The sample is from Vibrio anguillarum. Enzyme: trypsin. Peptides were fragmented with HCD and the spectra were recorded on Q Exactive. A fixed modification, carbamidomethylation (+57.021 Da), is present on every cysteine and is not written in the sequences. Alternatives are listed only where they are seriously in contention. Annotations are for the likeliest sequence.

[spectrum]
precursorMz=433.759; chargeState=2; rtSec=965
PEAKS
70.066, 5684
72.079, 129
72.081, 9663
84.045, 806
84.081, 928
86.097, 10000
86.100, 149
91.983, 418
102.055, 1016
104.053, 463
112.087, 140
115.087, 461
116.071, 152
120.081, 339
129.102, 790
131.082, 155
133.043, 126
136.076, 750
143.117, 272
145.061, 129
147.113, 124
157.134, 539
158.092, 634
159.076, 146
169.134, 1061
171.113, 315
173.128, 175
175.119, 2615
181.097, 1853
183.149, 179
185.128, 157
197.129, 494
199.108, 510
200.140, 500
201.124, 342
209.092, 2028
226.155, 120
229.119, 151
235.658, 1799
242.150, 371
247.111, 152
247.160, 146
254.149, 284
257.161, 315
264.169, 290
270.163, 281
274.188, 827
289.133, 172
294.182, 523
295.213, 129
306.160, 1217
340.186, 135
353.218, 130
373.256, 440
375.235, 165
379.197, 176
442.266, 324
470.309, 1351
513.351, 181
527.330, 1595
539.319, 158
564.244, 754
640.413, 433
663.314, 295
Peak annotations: 175.119 [y1], 274.188 [y2], 373.256 [y3], 470.309 [y4], 235.658 [y4(2+)], 527.330 [y5], 264.169 [y5(2+)], 640.413 [y6], 340.186 [b3], 158.092 [y1-NH3], 257.161 [y2-NH3], 209.092 [b2-H2O], 379.197 [b4-H2O], 102.055 [a1], 199.108 [a2], 143.117 [internal-LG-CO], 169.134 [internal-PV-CO], 171.113 [internal-LG], 197.129 [internal-PV], 254.149 [internal-GPV], 353.218 [internal-GPVV], 70.066 [imm. P], 72.081 [imm. V], 84.045 [imm. E-H2O], 86.097 [imm. L/I], 112.087 [imm. R-NH3]
Likeliest peptide: EPLGPVVR
Certainty: 99%
Elemental formula: C39H67N11O11 | Explained intensity: 75% | Backbone bonds with an ion: 6 of 7 | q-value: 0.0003 | Taxon: Vibrio anguillarum | Measured neutral mass: 865.503 Da
Apparently also in the isolation window: AKIEPVVEEMR [z=3] - 200.140 [b2], 306.160 [y2], 442.266 [b4], 539.319 [b5], 564.244 [y4], 663.314 [y5]